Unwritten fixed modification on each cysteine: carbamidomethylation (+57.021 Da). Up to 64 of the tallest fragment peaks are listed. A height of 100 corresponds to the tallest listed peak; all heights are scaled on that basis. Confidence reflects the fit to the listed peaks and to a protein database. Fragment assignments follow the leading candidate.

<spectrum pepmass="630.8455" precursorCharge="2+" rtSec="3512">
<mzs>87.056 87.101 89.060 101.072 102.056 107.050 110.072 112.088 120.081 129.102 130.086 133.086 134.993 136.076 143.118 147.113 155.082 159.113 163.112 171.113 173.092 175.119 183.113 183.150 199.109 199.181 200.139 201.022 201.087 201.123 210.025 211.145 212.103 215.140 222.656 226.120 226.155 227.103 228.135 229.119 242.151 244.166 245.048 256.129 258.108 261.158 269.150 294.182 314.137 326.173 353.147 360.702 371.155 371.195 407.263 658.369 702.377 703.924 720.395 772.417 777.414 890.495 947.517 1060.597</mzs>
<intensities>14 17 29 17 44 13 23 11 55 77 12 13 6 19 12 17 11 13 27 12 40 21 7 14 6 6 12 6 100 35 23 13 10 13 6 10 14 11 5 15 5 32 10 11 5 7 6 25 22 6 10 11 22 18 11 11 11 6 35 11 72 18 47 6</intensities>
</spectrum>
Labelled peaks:
y1 +K	147.113
y2 +F	294.182
y3 +L	407.263
y6 +PTD	720.395
y6(2+)	360.702
y7 +G	777.414
y8 +L	890.495
y9 +G	947.517
y10 +L	1060.597
b2 +AE	201.087
b4 +LG	371.195
y1-H2O	129.102
y1-NH3	130.086
y6-H2O	702.377
a2	173.092
internal-GLG	228.135
internal-GPT	256.129
internal-PTD	314.137
internal-GPTD	371.155
imm. E	102.056
imm. F	120.081
Candidates:
  AELGLGPTDLFK, 99%
Modified residues: none
Monoisotopic mass: 1259.6762 Da
Mass error: +0.2 ppm
Matched intensity: 54%
Bonds covered: 8 of 11
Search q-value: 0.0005
Precursor neutral mass: 1259.676 Da
Residues whose order the peaks leave open: A1-E2, P7-D9

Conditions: Protein cleavage by trypsin. Instrument: Q Exactive HF; fragmentation: HCD.